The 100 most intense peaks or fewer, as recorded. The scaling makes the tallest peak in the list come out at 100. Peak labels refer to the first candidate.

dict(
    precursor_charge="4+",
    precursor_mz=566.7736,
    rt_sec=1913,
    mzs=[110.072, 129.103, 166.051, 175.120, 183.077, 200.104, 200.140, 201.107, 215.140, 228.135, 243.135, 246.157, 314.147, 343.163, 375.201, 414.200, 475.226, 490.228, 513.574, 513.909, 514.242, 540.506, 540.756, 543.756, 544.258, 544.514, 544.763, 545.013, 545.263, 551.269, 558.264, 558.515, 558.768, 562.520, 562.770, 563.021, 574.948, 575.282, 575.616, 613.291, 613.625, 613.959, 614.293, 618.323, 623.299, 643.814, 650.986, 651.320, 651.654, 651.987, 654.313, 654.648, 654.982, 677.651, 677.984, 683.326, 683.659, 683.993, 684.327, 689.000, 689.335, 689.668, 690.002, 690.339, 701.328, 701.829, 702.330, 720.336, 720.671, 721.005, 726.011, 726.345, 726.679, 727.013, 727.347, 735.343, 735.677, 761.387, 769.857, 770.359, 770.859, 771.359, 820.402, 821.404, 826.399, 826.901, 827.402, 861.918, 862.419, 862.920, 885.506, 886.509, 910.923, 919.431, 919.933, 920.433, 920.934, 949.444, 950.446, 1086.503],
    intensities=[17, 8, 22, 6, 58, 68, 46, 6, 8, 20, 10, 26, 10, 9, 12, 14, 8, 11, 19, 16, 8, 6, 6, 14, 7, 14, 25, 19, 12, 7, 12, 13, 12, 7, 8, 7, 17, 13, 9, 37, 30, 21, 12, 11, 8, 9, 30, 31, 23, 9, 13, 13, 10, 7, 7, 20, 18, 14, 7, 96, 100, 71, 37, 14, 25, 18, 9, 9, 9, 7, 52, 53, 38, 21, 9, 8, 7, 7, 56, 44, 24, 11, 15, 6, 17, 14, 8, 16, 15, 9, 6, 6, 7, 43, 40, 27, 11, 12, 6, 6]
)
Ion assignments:
110.072 → imm(H)
175.120 → y1
183.077 → b2-17
200.104 → b2
200.140 → internal AK
201.107 → b2 13C
228.135 → internal NL
246.157 → y2
314.147 → b3
343.163 → internal NLD
375.201 → y3
414.200 → internal NLDA
475.226 → y8^2
490.228 → y4
513.574 → y13^3
513.909 → y13^3 13C
514.242 → y13^3 13C2
543.756 → y9^2
544.258 → y9^2 13C
551.269 → y14^3
562.520 → precursor-17^4
562.770 → precursor-17^4 13C
563.021 → precursor-17^4 13C2
574.948 → y15^3
575.282 → y15^3 13C
575.616 → y15^3 13C2
613.291 → b6
614.293 → b6 13C
618.323 → y5
643.814 → y11^2
650.986 → y17^3
651.320 → y17^3 13C
651.654 → y17^3 13C2
651.987 → y17^3 13C3
689.000 → y18^3
689.335 → y18^3 13C
689.668 → y18^3 13C2
690.002 → y18^3 13C3
701.328 → y12^2
701.829 → y12^2 13C
702.330 → y12^2 13C2
769.857 → y13^2
770.359 → y13^2 13C
770.859 → y13^2 13C2
771.359 → y13^2 13C3
820.402 → y7
821.404 → y7 13C
826.399 → y14^2
826.901 → y14^2 13C
827.402 → y14^2 13C2
861.918 → y15^2
862.419 → y15^2 13C
862.920 → y15^2 13C2
910.923 → y16-17^2
919.431 → y16^2
919.933 → y16^2 13C
920.433 → y16^2 13C2
920.934 → y16^2 13C3
949.444 → y8
950.446 → y8 13C
1086.503 → y9
Likeliest peptide: AQNLDAIHDTVHEMAKDEAR, confident, 99%
Modified residues: none
Molecular formula: C93H150N30O34S
Monoisotopic mass: 2263.0651 Da
Share of listed intensity explained: 70%
Bond coverage: 16 of 19
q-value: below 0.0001
Measured neutral mass: 2263.065 Da
Order taken from the database: A1-Q2, T10-V11, M14-A15

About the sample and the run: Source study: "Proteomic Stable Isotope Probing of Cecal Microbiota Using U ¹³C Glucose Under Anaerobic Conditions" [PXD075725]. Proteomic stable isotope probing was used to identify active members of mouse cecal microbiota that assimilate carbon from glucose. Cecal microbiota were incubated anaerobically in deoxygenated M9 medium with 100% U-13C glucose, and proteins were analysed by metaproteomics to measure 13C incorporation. Sample conditions: organism: mouse cecal microbiota; treatment: 100% U-13C glucose labelling; medium: deoxygenated M9 medium with 0.3 g/L sodium thioglycolate; setting: anaerobic incubation. Proteins were digested with trypsin. These are HCD spectra acquired on Orbitrap Fusion Lumos.